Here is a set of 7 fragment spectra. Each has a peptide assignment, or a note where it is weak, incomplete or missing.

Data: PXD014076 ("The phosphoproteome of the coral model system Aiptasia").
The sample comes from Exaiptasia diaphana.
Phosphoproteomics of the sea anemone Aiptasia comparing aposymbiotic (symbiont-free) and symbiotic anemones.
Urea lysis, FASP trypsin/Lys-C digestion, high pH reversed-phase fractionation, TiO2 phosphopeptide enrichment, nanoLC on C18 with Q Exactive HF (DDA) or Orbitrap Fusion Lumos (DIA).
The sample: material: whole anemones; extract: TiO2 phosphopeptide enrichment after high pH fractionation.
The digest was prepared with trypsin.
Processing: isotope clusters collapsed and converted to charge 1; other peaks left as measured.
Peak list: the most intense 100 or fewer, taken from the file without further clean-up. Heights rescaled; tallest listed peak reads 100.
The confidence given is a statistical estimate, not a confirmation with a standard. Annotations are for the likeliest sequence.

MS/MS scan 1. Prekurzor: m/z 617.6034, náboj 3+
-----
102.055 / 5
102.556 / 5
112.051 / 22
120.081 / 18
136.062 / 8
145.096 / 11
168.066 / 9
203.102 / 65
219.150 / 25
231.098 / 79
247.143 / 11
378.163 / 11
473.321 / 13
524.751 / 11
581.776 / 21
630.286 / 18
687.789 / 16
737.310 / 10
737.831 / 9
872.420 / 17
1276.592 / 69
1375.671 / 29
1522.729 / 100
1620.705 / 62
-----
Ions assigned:
m/z 1522.729: y13-H3PO4
m/z 231.098: b2
m/z 1276.592: y11-H3PO4
m/z 203.102: a2
m/z 1620.705: y13
m/z 1375.671: y12-H3PO4
m/z 219.150: internal FV-CO
m/z 581.776: y10-H3PO4 2+
m/z 120.081: imm. F
m/z 687.789: y11 2+
m/z 473.321: y4
m/z 378.163: b3
m/z 247.143: internal FV
m/z 524.751: y9-H3PO4 2+
m/z 737.310: y12 2+
m/z 102.055: imm. E
Proposed peptide: TEFVNNS[Phospho]DDEFLGKR (highly likely, 90%)
Backbone bonds with an ion: 4 of 14

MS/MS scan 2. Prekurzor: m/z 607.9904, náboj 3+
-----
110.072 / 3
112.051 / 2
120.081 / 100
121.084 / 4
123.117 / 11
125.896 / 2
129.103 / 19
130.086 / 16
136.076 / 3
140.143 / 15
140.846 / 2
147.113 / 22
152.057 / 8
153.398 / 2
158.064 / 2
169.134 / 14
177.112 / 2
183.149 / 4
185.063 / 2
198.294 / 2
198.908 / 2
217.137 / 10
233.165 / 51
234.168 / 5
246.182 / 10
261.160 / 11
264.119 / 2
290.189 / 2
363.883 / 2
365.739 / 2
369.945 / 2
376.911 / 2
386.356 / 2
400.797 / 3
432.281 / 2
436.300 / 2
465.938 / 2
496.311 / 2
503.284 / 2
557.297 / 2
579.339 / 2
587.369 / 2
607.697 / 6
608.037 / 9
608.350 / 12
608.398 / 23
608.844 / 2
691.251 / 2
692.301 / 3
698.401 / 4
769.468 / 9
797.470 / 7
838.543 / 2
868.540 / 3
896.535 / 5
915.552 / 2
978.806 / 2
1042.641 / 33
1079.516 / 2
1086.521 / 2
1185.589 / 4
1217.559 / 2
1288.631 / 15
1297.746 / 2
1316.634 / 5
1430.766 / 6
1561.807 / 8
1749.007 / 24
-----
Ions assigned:
m/z 120.081: imm. F
m/z 233.165: a2
m/z 1042.641: y9
m/z 147.113: y1
m/z 129.103: y1-H2O
m/z 130.086: y1-NH3
m/z 261.160: b2
m/z 246.182: y2
m/z 1561.807: y14
m/z 1430.766: y13
m/z 234.168: a2 M+1
m/z 698.401: internal PFRPIS
m/z 121.084: imm. F M+1
m/z 432.281: y4
m/z 579.339: y10 2+
m/z 496.311: internal PISVV
Proposed peptide: FLMGSEDPFRPISVVK (highly likely, 90%)
Backbone bonds with an ion: 7 of 15

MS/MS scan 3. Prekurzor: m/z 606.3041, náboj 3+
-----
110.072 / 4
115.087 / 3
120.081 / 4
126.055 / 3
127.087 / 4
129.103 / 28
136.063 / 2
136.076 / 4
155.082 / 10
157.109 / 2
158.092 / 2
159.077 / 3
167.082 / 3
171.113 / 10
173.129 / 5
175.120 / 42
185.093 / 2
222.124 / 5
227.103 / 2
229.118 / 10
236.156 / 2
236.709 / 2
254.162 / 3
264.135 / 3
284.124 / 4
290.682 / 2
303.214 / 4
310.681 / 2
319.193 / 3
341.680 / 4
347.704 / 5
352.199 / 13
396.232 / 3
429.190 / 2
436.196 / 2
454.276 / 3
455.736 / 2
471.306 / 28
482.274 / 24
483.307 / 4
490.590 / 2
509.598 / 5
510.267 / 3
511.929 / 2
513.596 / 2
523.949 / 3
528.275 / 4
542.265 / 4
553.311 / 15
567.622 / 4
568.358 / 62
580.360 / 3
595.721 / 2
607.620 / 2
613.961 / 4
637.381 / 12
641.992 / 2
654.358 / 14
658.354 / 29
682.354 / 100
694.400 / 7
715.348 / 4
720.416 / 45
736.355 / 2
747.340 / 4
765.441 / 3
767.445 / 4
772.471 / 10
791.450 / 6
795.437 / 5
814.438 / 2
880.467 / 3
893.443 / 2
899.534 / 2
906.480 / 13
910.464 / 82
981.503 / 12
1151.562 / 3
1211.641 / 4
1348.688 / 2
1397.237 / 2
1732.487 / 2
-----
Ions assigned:
m/z 682.354: b6
m/z 910.464: b8
m/z 568.358: y5
m/z 175.120: y1
m/z 471.306: y4
m/z 482.274: b4
m/z 553.311: b5
m/z 654.358: a6
m/z 981.503: b9
m/z 637.381: y6-H3PO4
m/z 229.118: internal LD
m/z 795.437: b7
m/z 341.680: b6 2+
m/z 303.214: y2
m/z 767.445: a7
m/z 319.193: y6-H3PO4 2+
m/z 254.162: b2
m/z 454.276: y4-NH3
m/z 157.109: y1-H2O
m/z 158.092: y1-NH3
m/z 893.443: b8-NH3
m/z 455.736: b8 2+
m/z 236.156: y4 2+
Proposed peptide: RPLDAEIDATS[Phospho]PPAKR (almost certain, 99%)
Backbone bonds with an ion: 11 of 15

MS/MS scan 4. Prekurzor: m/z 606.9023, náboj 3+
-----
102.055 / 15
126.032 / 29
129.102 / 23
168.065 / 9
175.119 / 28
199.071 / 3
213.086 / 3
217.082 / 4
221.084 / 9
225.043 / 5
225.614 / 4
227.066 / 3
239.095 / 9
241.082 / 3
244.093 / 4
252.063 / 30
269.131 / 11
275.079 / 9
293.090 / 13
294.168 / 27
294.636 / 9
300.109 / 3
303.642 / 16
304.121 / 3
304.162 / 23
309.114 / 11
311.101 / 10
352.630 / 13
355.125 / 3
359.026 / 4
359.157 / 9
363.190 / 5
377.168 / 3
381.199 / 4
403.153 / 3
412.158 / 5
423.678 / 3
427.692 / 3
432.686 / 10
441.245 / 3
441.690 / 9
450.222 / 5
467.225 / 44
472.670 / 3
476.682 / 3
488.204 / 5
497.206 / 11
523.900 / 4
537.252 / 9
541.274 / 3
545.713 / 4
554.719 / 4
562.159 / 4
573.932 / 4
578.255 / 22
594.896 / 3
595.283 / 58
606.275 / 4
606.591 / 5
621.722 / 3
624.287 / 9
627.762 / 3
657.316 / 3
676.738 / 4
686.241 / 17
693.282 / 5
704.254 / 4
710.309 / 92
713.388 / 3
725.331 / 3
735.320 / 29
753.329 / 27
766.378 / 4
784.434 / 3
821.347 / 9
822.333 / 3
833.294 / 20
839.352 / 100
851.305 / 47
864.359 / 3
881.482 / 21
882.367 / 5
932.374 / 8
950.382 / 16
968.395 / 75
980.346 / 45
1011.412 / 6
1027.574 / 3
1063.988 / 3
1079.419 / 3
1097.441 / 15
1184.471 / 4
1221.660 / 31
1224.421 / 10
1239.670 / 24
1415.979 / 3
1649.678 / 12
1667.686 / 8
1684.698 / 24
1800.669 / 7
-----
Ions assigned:
m/z 839.352: y6
m/z 710.309: y5
m/z 968.395: y7
m/z 595.283: y4
m/z 851.305: b7
m/z 980.346: b8
m/z 467.225: y3
m/z 175.119: y1
m/z 294.168: b2
m/z 753.329: b7-H3PO4
m/z 304.162: y2
m/z 578.255: y4-NH3
m/z 833.294: b7-H2O
m/z 950.382: y7-H2O
m/z 102.055: imm. E
m/z 1097.441: y8
m/z 352.630: b6-H2O 2+
m/z 309.114: b5-H2O 2+
m/z 269.131: b5-H3PO4 2+
m/z 1224.421: b10
m/z 821.347: y6-H2O
m/z 537.252: b5-H3PO4
m/z 624.287: b6-H3PO4
m/z 441.690: b8-H3PO4 2+
m/z 1011.412: b9-H3PO4
m/z 882.367: b8-H3PO4
m/z 363.190: b3-H2O
m/z 693.282: y5-NH3
m/z 450.222: b4-H3PO4
m/z 704.254: b6-H2O
m/z 244.093: internal DQ
m/z 1184.471: y9
m/z 225.614: b4-H3PO4 2+
m/z 217.082: internal SE
m/z 676.738: b11 2+
m/z 381.199: b3
m/z 1079.419: y8-H2O
m/z 199.071: internal SE-H2O
m/z 822.333: y6-NH3
m/z 377.168: b7-H3PO4 2+
Proposed peptide: RHSS[Phospho]SSEEEDQYER (more likely than not, 80%) or RHS[Phospho]SSSEEEDQYER (less likely, 15%) or RHSSS[Phospho]SEEEDQYER (less likely, 5%)
Too few site-determining ions to place the modification firmly.

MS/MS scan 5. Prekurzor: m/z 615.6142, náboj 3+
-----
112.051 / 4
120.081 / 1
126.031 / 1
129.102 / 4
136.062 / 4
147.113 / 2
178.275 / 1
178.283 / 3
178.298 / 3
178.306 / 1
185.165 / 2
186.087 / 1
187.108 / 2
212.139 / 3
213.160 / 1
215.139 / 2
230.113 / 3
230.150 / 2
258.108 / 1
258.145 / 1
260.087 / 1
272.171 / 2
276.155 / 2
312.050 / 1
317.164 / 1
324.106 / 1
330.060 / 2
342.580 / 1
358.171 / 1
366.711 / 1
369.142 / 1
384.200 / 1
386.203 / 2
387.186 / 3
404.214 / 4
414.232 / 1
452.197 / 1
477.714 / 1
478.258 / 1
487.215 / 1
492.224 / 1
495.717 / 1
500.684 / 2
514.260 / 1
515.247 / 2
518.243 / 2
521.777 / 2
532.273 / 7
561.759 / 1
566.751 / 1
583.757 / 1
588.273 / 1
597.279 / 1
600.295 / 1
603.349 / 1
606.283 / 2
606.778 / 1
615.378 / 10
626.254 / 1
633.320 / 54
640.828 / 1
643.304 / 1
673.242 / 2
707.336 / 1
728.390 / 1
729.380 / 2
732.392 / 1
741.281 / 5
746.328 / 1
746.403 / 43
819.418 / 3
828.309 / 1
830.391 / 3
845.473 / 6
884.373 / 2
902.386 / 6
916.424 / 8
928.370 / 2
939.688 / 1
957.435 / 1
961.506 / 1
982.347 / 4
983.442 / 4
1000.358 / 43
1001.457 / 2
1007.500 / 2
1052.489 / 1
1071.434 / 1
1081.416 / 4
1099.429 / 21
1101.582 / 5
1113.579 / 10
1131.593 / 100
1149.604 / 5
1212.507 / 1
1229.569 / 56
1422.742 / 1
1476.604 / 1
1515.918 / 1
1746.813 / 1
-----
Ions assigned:
m/z 633.320: y5
m/z 746.403: y6
m/z 1000.358: b9
m/z 1099.429: b10
m/z 532.273: y4
m/z 902.386: b9-H3PO4
m/z 845.473: y7
m/z 741.281: b6
m/z 404.214: y3
m/z 1081.416: b10-H2O
m/z 982.347: b9-H2O
m/z 129.102: y1-H2O
m/z 212.139: b2-H2O
m/z 387.186: y3-NH3
m/z 230.113: internal QT
m/z 230.150: b2
m/z 386.203: y3-H2O
m/z 147.113: y1
m/z 185.165: internal VI-CO
m/z 515.247: y4-NH3
m/z 1001.457: b10-H3PO4
m/z 500.684: b9 2+
m/z 276.155: y2
m/z 729.380: y6-NH3
m/z 215.139: internal IT
m/z 514.260: y4-H2O
m/z 1071.434: a10
m/z 414.232: y7-H2O 2+
m/z 317.164: y5 2+
m/z 260.087: internal DSG
m/z 213.160: internal VI
m/z 487.215: internal TQQE
m/z 1212.507: b11
m/z 626.254: b5
m/z 828.309: b7
m/z 358.171: internal TQQ
m/z 258.145: y2-H2O
m/z 728.390: y6-H2O
m/z 643.304: b6-H3PO4
m/z 258.108: internal QE
Proposed peptide: KTS[Phospho]QTDSGDVITQQEK (more likely than not, 65%) or KTSQT[Phospho]DSGDVITQQEK (less likely, 20%) or KTSQTDS[Phospho]GDVITQQEK (less likely, 10%) or KT[Phospho]SQTDSGDVITQQEK (less likely, 5%)
Too few site-determining ions to place the modification firmly.

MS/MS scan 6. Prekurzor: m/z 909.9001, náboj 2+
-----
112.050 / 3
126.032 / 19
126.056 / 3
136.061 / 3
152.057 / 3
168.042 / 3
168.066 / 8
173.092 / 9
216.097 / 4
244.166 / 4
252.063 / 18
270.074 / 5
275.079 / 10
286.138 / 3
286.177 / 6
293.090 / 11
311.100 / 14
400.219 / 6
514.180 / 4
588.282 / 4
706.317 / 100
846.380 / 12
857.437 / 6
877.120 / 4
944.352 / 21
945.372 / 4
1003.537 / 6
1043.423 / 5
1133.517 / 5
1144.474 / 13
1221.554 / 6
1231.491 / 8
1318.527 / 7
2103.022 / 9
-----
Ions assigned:
m/z 706.317: y6
m/z 944.352: y8
m/z 1144.474: y10
m/z 846.380: y8-H3PO4
m/z 173.092: b2
m/z 1231.491: y11
m/z 1318.527: y12
m/z 857.437: b9-H2O
m/z 400.219: b4
m/z 286.177: b3
m/z 1133.517: y11-H3PO4
m/z 1043.423: y9
m/z 216.097: internal NT
m/z 244.166: y2
Proposed peptide: TALNTSSTVGT[Phospho]PPTS[Phospho]PK (highly likely, 85%) or TALNTSSTVGT[Phospho]PPT[Phospho]SPK (less likely, 10%)
Too few site-determining ions to place the modification firmly.
Backbone bonds with an ion: 10 of 16

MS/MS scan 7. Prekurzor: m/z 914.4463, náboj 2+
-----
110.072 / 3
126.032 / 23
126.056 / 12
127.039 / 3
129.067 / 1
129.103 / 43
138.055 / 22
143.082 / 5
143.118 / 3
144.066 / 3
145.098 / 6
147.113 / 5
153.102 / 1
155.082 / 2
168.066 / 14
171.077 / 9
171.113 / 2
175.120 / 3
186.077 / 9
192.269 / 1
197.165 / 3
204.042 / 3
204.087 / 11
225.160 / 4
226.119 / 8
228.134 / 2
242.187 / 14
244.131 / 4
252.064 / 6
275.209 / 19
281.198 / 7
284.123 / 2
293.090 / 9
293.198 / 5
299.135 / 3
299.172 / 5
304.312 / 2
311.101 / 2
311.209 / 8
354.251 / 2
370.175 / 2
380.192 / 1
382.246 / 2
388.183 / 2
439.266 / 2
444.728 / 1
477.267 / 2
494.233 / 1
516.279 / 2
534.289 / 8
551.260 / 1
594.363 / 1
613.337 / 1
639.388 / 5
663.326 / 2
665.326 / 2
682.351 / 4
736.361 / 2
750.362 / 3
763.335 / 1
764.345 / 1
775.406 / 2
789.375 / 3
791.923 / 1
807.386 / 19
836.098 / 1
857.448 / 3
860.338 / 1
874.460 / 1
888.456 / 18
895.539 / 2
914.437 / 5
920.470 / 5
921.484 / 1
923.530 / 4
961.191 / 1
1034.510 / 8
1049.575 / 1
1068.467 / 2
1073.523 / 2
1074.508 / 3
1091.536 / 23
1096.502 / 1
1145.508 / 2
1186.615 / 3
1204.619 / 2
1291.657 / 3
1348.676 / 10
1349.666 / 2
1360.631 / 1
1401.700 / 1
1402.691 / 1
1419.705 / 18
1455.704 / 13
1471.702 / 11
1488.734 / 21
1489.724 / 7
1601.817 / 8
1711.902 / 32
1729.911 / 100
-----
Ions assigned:
m/z 129.103: y1-H2O
m/z 1091.536: y11
m/z 1488.734: y16-H3PO4
m/z 275.209: y2
m/z 807.386: y8
m/z 1419.705: y15
m/z 242.187: b2
m/z 1455.704: b16-H3PO4
m/z 1348.676: y14
m/z 1601.817: y17-H3PO4
m/z 1034.510: y10
m/z 311.209: b3-H3PO4
m/z 534.289: y5
m/z 1489.724: y16-H3PO4 M+1
m/z 920.470: y9
m/z 639.388: b7-H3PO4
m/z 147.113: y1
m/z 914.437: precursor 2+
m/z 225.160: b2-NH3
m/z 923.530: b10-H3PO4
m/z 1074.508: y11-NH3
m/z 750.362: y7
m/z 789.375: y8-H2O
m/z 1291.657: y13
m/z 1186.615: y12-H2O
m/z 382.246: b4-H3PO4
m/z 1349.666: y14 M+1
m/z 388.183: internal GSDK
m/z 1073.523: y11-H2O
m/z 439.266: b5-H3PO4
m/z 1204.619: y12
m/z 516.279: y5-H2O
m/z 477.267: y4
m/z 663.326: y6
m/z 1401.700: y15-H2O
m/z 1402.691: y15-H2O M+1
m/z 921.484: y9 M+1
Proposed peptide: KLS[Phospho]AGSIGNIGSEGSDKK (almost certain, 99%)
Backbone bonds with an ion: 15 of 17